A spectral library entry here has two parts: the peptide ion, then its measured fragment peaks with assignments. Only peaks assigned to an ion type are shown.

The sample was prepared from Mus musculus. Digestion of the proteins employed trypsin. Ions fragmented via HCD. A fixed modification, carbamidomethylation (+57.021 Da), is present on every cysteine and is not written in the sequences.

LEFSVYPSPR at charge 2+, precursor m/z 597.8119
```text
(86.097 100) imm L/I
(243.133 92) b2
(215.139 85) a2
(619.319 77) y5
(456.255 75) y4
(120.081 60) imm F
(952.486 51) y8
(805.418 48) y7
(136.076 34) imm Y
(718.386 27) y6
(175.119 21) y1
(102.055 13) imm E
(235.108 12) internal FS
(255.145 12) y2-NH3
(272.172 10) y2
(459.220 9) b4-H2O
(207.112 9) internal FS-CO
(84.045 8) imm E-H2O
(439.230 8) y4-NH3
(390.203 6) b3
```
Estimated confidence: 99%

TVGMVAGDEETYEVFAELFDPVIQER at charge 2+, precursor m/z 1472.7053
```text
(741.425 100) y6
(1463.754 34) y12
(856.452 23) y7
(1316.685 22) y11
(1116.605 21) y9
(1003.520 20) y8
(1245.649 15) y10
(432.220 14) y3
(1562.824 14) y13
(1691.863 14) y14
(545.304 10) y4
(1854.937 10) y15
(1955.983 10) y16
(2386.115 9) y20
(2457.152 9) y21
(258.145 9) b3
(389.185 7) b4
(470.243 6) b5-H2O
(541.281 6) b6-H2O
(2085.022 5) y17
(371.175 5) b4-H2O
(288.137 4) internal VGM
(304.161 4) y2
(488.255 4) b5
(2214.064 4) y18
(1072.459 4) b11-H2O
(361.190 4) a4
(1382.577 3) b13
(989.421 3) b10
(731.339 3) b8
(1364.567 3) b13-H2O
(842.368 3) b9-H2O
(971.413 3) b10-H2O
(1090.467 3) b11
(860.380 3) b9
(1235.521 2) b12-H2O
(1481.650 2) b14
(724.401 2) y6-NH3
(1253.533 2) b12
(713.325 2) b8-H2O
(460.257 2) a5
(598.303 2) b7-H2O
(559.292 2) b6
(415.195 2) y3-NH3
```
Estimated confidence: 99%

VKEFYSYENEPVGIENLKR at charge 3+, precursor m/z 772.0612
```text
(1025.609 100) y9
(829.490 86) y7
(513.308 43) y9++
(659.384 32) y5
(175.119 24) y1
(928.563 24) y8
(1289.568 20) b10
(1044.007 17) y17++
(169.133 16) internal PV-CO
(228.170 13) b2
(1160.525 12) b9
(357.216 12) b3
(1268.691 12) y11
(1046.483 12) b8
(530.342 11) y4
(667.350 11) b5
(244.092 10) internal EN
(979.479 10) y16++
(415.247 10) y7++
(824.422 9) y14++
(905.945 8) y15++
(226.082 7) internal EN-H2O
(228.134 7) internal NL
(197.128 7) internal PV
(171.113 6) internal GI
(645.286 6) b10++
(200.139 6) y3-NH3++
(568.823 6) y10-H2O++
```
Estimated confidence: 99%

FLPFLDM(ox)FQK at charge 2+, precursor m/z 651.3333
```text
(120.081 100) imm F
(129.102 51) y1-H2O
(147.112 44) y1
(233.164 43) a2
(521.256 31) y8++
(797.383 23) y6
(130.086 19) y1-NH3
(944.448 15) y7
(1041.506 14) y8
(261.159 13) b2
(275.174 12) y2
(569.270 9) y4
(684.296 8) y5
(101.071 8) imm Q
```
Estimated confidence: 99%